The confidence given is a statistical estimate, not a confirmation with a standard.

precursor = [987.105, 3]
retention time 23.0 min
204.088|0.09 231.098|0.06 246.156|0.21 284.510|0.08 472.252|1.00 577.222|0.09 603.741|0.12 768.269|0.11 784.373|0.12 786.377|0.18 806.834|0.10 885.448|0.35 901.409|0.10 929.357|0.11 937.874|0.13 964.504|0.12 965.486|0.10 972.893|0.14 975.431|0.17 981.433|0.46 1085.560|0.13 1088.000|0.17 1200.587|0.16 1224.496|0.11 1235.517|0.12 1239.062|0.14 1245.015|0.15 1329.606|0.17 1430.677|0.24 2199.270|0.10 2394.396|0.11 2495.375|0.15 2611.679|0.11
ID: EESHSSEHTEAPAHTEDSIVQADPEAR
Confidence: high, 90%
Close rivals: -
Mods: none; Elemental formula: C120H183N37O51; Monoisotopic mass: 2958.2864 Da; Share of listed intensity explained: 64%; Cleavages seen: 10 of 26
Peak identities: 246.156 [y2+]; 472.252 [y4+]; 786.377 [y7+]; 885.448 [y8+]; 1085.560 [y10+]; 1200.587 [y11+]; 1430.677 [y13+]; 784.373 [y14++]; 1239.062 [y23++]; 577.222 [b10++]; 937.874 [b17++]; 603.741 [b11-H2O++]; 806.834 [b15-H2O++]; 1235.517 [b23-H2O++]; 231.098 [a2+]; 981.433 [p-NH3+++]

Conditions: The enzyme used for digestion was trypsin. Fragmentation = HCD.